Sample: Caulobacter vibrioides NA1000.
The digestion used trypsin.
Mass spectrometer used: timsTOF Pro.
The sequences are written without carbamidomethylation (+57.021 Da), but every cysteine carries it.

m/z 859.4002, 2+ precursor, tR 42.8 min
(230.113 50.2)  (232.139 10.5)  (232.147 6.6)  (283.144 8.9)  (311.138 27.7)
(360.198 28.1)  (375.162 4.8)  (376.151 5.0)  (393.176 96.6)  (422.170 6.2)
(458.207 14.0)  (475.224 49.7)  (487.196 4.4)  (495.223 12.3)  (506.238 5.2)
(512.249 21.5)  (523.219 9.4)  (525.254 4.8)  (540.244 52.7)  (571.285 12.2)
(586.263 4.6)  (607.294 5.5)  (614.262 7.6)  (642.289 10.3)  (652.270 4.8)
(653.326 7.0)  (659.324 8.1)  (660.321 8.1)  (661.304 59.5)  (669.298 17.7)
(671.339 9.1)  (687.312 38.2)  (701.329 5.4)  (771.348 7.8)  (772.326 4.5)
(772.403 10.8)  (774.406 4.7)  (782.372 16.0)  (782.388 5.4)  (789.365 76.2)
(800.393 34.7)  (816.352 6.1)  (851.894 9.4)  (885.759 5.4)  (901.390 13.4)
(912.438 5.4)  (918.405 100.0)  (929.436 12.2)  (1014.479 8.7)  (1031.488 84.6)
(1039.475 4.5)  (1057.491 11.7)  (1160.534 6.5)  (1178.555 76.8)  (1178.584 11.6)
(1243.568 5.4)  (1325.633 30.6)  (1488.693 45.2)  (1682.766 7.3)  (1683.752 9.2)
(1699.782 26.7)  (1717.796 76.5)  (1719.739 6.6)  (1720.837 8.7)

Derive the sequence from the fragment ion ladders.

With m/z 859.4002 and charge 2+, the precursor has a neutral mass of 1716.786 Da.

Start at 19.018 (water plus a proton) and follow the y series from the C-terminus:
y2 232.139: +213.121 = a gap, perhaps G + R, or N + V
y3 360.198: +128.059 = Q
y4 475.224: +115.026 = D
y5 661.304: +186.080 = W
y6 789.365: +128.061 = Q
y7 918.405: +129.040 = E
y8 1031.488: +113.083 = L/I
y9 1178.555: +147.067 = F
y10 1325.633: +147.078 = F
y11 1488.693: +163.060 = Y
The gap from the last y ion to the whole peptide (MH+) is 229.10, which corresponds to a gap, perhaps Q + T

b ladder, starting at 1.007 for a proton, read from the N-terminus:
b2 230.113: +229.106 = a gap, perhaps Q + T
b3 393.176: +163.063 = Y
b4 540.244: +147.068 = F
b5 687.312: +147.068 = F
b6 800.393: +113.081 = L/I
b7 929.436: +129.043 = E
b8 1057.491: +128.055 = Q
b9 1243.568: +186.077 = W

Combined: {229.106}YFFLEQWDQ{213.121}. These steps give only the mass of each gap. Mass does not tell L from I, so L stands for either.

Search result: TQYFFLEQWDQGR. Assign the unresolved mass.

229.106 = TQ (calculated 229.106)
213.121 = GR (calculated 213.123)
Its calculated mass is 1716.790 Da, and the precursor gives 1716.786.

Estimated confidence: 0.99
Peak labels:
b2: 230.113
y2: 232.139
internal YF-28: 283.144
internal YF: 311.138
y3: 360.198
b3-18: 375.162
b3-17: 376.151
b3: 393.176
internal YFF: 458.207
y4: 475.224
internal WDQG: 487.196
a4: 512.249
b4-17: 523.219
b4: 540.244
internal QYFF: 586.263
y5: 661.304
b5-18: 669.298
b5: 687.312
y6-18: 771.348
a6: 772.403
b6-18: 782.388
y6: 789.365
b6: 800.393
y7: 918.405
b7: 929.436
y8: 1031.488
b8-18: 1039.475
b8: 1057.491
y9-18: 1160.534
y9: 1178.555
b9: 1243.568
y10: 1325.633
y11: 1488.693
prec: 1717.796